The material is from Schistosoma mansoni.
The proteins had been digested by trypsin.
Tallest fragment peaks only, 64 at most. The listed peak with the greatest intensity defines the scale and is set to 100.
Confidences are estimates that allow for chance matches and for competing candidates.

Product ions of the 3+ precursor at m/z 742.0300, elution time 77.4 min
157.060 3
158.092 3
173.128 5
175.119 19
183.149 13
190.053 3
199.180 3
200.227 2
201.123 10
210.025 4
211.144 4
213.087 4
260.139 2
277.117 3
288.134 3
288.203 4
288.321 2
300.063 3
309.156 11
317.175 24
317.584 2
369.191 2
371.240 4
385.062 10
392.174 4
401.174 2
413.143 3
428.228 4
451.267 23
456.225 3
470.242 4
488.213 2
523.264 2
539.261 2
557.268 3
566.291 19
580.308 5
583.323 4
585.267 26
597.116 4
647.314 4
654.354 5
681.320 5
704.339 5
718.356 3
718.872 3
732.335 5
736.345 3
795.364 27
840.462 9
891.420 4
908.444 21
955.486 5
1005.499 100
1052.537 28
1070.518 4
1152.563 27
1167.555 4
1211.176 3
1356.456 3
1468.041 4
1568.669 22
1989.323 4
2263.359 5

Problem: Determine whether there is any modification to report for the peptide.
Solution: Nope.

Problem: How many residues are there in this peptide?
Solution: Length: 18 residues.

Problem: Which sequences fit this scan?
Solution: VTWTPPNFEFPLNDDYLR, 99%

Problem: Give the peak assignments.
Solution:
1005.50,y8
1152.56,y9
795.36,y6
585.27,int(PPNFE)
451.27,y3
908.44,y7
566.29,y4
175.12,y1
183.15,int(PL-CO)
309.16,int(PPN)
201.12,b2
173.13,a2
732.34,int(PPNFEF)
681.32,y5
288.20,y2
211.14,int(PL)
470.24,b4-H2O
891.42,y7-NH3
288.13,int(TW)
158.09,y1-NH3
736.35,precursor-NH3 3+
456.23,int(PPNF)
277.12,int(FE)
369.19,b3-H2O
488.21,int(PNFE)
260.14,int(TW-CO)

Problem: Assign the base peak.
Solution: m/z 1005.499 is labelled y8, which refers to the last 8 residues (PLNDDYLR), charge 1+.

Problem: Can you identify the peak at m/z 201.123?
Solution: Peak m/z 201.123 -> b2: the first 2 residues (VT), charge 1+.

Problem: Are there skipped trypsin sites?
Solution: None.

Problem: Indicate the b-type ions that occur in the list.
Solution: b2.